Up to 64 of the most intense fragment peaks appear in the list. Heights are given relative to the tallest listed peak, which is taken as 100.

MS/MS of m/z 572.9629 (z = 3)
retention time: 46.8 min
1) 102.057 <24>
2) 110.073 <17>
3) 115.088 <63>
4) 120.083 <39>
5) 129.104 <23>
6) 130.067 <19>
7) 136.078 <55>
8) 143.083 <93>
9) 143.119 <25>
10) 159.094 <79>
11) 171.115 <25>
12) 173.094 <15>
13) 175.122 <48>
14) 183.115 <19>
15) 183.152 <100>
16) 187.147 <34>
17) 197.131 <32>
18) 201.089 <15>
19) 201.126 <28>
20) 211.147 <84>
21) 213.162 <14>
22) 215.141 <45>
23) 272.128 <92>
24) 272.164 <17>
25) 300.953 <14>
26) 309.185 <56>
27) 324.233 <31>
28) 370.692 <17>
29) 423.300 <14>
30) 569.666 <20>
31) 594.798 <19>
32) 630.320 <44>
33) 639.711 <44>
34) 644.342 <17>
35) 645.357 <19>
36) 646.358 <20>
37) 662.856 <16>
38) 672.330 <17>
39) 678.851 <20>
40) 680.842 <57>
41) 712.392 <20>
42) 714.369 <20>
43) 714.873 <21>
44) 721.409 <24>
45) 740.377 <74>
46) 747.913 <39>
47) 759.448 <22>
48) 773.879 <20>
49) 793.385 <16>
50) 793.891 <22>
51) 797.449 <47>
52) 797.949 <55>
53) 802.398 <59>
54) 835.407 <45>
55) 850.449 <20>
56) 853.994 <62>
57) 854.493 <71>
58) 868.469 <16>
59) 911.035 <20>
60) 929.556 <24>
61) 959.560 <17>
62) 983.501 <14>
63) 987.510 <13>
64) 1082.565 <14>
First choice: IGWTASNHETANLFR
Confidence in the match: 99%
Modified residues: none
Calculated monoisotopic mass: 1715.8380 Da
Precursor mass error: +16.8 ppm
Bond coverage: 9 of 14
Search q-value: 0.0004
Protein match: Aminotransferase (RAK27_05955, A0AAW9K0Z6)
Residues: 231-245
Organism: Carnobacterium maltaromaticum
Residues the ladder does not order: S6-N7, T10-F14
Peak labels: 102.06 Imm-E, 110.07 Imm-H, 120.08 Imm-F, 143.12 a2+, 159.09 Imm-W, 171.12 b2+, 175.12 y1+, 594.80 y10++, 630.32 y11++, 672.33 y12-NH3++, 680.84 y12++, 721.41 y6+, 773.88 y13++, 793.39 y14-H2O++, 793.89 y14-NH3++, 802.40 y14++, 850.45 y7+, 987.51 y8+
Likely also present: AAEVPIIVAVNKVDKPGANPER, 4+, precursor 572.58. Ions: 143.08 b2+, 272.13 b3+, 740.38 y7+, 868.47 y8+, 983.50 y9+, 1082.57 y10+

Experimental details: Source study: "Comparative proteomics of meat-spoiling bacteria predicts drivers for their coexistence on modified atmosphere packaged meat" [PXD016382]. The sample: material: bacterial cells; medium: meat simulation medium; time: exponential growth phase. Digestion was done with trypsin. Spectra from Q Exactive HF-X, fragmentation method HCD.